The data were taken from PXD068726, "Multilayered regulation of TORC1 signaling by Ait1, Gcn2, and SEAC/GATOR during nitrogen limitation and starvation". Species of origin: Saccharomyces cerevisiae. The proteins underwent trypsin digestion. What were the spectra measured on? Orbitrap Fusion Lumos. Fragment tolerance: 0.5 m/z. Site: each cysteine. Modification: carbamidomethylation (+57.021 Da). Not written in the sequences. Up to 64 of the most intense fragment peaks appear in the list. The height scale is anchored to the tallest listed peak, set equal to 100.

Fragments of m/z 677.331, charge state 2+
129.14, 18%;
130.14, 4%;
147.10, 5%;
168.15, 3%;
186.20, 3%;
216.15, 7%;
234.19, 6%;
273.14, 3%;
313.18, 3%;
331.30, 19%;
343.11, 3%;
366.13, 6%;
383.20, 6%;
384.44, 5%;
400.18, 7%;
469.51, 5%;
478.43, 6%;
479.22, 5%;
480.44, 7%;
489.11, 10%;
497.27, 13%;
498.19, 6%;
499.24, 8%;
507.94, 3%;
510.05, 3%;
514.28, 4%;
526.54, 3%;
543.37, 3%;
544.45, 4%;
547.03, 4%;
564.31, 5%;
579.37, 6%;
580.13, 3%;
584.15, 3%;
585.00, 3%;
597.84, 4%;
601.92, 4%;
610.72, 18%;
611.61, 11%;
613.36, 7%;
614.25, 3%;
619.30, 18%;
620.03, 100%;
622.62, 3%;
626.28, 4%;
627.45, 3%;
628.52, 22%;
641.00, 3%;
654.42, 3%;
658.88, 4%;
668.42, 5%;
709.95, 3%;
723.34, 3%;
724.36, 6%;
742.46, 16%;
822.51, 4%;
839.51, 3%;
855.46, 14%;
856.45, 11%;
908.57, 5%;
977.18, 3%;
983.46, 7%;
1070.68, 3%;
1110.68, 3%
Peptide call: QGSKIENVS[Phospho]PSK
Estimated confidence: almost certain
Mods: phosphorylation on S9; Chemical formula: C53H93N16O23P; Monoisotopic mass: 1352.6337 Da; Intensity explained: 34%; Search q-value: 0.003; Residues the ladder does not order: Q1-G2, K4-I5, E6-S9
Fragment assignments: y1 at 147.10; y2 at 234.19; y3 at 331.30; b2 at 186.20; b3 at 273.14; b5 at 514.28; y1-H2O at 129.14; y2-H2O at 216.15; y4-H3PO4 at 400.18; y5-H3PO4 at 499.24; y7-H3PO4 at 742.46; y8-H3PO4 at 855.46; y9-H3PO4 at 983.46; y10-H3PO4 at 1070.68; b2-H2O at 168.15; b4-H2O at 383.20; b5-NH3 at 497.27; b6-NH3 at 626.28; b8-NH3 at 839.51; parent-H3PO4(2+) at 628.52